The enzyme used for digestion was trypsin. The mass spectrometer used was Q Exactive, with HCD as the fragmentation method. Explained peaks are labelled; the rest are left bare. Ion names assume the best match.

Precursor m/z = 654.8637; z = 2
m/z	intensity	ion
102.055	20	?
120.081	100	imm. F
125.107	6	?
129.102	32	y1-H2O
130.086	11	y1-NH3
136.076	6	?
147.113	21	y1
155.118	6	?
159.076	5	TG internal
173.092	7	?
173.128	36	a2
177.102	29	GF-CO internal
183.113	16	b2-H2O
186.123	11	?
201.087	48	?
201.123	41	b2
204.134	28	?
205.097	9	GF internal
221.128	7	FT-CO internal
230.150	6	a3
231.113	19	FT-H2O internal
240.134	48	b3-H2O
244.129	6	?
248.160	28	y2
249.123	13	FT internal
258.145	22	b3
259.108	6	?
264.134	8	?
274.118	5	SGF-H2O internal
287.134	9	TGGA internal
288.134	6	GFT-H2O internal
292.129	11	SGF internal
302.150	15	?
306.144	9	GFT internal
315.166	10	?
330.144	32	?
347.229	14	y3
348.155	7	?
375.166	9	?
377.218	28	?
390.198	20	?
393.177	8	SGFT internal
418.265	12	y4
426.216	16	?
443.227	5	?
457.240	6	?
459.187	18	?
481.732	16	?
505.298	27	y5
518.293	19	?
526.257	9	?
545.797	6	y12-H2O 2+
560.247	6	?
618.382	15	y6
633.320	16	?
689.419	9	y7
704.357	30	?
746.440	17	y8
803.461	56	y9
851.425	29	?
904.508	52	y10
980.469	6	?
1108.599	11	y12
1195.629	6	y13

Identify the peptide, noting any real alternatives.
LSGFTGGAISAVTK
Match probability: 99%